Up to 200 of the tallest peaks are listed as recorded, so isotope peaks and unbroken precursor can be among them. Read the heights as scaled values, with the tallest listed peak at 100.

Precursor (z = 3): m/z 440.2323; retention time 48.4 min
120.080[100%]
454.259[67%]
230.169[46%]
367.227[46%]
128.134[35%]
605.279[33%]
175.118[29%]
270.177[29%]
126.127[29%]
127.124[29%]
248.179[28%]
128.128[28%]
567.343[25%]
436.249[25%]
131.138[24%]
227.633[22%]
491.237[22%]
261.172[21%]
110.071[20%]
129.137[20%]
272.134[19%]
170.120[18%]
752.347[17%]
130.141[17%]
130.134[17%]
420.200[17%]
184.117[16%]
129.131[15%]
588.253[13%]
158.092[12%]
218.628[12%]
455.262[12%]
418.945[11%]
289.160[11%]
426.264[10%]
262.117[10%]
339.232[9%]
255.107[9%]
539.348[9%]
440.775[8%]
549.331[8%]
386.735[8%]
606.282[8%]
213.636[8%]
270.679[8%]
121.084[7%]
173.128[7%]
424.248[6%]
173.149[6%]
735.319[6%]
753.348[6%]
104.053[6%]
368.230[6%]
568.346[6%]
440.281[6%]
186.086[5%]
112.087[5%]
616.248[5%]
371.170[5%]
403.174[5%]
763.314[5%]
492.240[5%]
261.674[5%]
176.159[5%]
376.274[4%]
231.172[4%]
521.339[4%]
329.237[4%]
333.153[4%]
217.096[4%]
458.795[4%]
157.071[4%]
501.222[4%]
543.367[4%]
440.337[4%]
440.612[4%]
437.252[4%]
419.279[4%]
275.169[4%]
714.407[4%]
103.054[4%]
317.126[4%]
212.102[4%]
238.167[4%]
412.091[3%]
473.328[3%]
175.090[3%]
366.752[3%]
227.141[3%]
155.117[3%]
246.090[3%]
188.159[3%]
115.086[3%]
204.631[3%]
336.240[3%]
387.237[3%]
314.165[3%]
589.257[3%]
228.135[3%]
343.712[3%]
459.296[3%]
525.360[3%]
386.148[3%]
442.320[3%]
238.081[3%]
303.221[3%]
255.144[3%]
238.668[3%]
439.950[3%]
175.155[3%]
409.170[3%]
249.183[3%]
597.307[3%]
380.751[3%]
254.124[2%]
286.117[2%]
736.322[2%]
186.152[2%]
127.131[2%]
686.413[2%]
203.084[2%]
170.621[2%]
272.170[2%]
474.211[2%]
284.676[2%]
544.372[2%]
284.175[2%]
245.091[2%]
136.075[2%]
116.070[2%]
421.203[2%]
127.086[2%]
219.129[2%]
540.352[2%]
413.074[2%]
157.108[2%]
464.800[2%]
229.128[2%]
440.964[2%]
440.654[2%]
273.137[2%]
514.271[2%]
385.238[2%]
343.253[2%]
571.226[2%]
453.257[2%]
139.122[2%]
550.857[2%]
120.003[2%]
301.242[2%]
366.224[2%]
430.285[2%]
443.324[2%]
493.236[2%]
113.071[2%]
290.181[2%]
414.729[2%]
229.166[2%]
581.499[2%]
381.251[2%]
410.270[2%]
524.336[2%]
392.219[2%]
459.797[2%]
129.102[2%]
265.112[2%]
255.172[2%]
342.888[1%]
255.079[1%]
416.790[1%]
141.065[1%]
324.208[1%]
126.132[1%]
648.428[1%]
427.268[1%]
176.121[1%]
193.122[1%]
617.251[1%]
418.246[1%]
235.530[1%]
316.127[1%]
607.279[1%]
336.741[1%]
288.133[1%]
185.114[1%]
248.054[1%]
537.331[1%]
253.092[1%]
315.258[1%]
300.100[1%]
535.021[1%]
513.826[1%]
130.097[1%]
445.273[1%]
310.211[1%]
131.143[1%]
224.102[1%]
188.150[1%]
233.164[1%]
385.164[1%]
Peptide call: [TMT6plex]-HSLFNAMNR (0.99)
Chemical formula: C54[13C]4H92N17[15N]O15S
Calculated mass: 1317.6815 Da
Mass error: -4.9 ppm
Intensity explained: 69%
Protein match: Mid1-interacting protein 1 (Mid1ip1, Q9CQ20)
Protein positions: 12-20
Taxon: Mus musculus
Precursor neutral mass: 1317.675 Da
Fragment assignments: 104.053 [immonium M], 110.071 [immonium H], 112.087 [immonium R-17], 120.080 [immonium F], 121.084 [immonium F isotope], 126.127 [reporter], 126.132 [reporter], 127.124 [reporter], 127.131 [reporter], 128.128 [reporter], 128.134 [reporter], 129.131 [reporter], 129.137 [reporter], 130.134 [reporter], 130.141 [reporter], 131.138 [reporter], 131.143 [reporter], 157.108 [y1-18], 158.092 [y1-17], 175.090 [internal AM-28], 175.118 [y1], 176.121 [y1 isotope], 184.117 [b1(2+)], 186.086 [internal NA], 203.084 [internal AM], 218.628 [b2-18(2+)], 219.129 [b2-18(2+) isotope], 227.633 [b2(2+)], 228.135 [b2(2+) isotope], 230.169 [intact tag], 231.172 [intact tag isotope], 246.090 [internal MN], 262.117 [internal FN], 272.134 [y2-17], 273.137 [y2-17 isotope], 275.169 [b3-18(2+)], 284.175 [b3(2+)], 289.160 [y2], 317.126 [internal NAM], 333.153 [internal FNA], 339.232 [a1], 367.227 [b1], 368.230 [b1 isotope], 403.174 [y3-17], 414.729 [b5(2+)], 420.200 [y3], 421.203 [y3 isotope], 426.264 [a2], 427.268 [a2 isotope], 436.249 [b2-18], 437.252 [b2-18 isotope], 454.259 [b2], 455.262 [b2 isotope], 474.211 [y4-17], 491.237 [y4], 492.240 [y4 isotope], 539.348 [a3], 540.352 [a3 isotope], 549.331 [b3-18], 567.343 [b3], 568.346 [b3 isotope], 588.253 [y5-17], 589.257 [y5-17 isotope], 605.279 [y5], 606.282 [y5 isotope], 686.413 [a4], 714.407 [b4], 735.319 [y6-17], 736.322 [y6-17 isotope], 752.347 [y6], 753.348 [y6 isotope]

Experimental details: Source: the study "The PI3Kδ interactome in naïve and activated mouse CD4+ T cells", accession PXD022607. Organism of origin: Mus musculus. Affinity purification of biotin-tagged PI3K p110δ from primary mouse CD4+ T cells, compared with control purifications from BirA-only mice, identifies the p110δ interactome. Purifications from unstimulated and TCR-stimulated cells were compared, and the interactome of naïve CD4+ T cells was compared with that of IL-2-expanded T cell blasts. Three independent experiments were TMT10plex-labelled and pooled. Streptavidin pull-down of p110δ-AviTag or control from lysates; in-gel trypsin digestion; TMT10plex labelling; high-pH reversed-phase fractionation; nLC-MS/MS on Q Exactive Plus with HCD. Sample details: material: CD4+ T cell blasts; extract: streptavidin affinity purification; mixed: p110δ-AviTag vs control pull-down, unstimulated vs TCR-stimulated. The digesting enzyme was trypsin. Spectra were recorded on Q Exactive Plus using HCD fragmentation.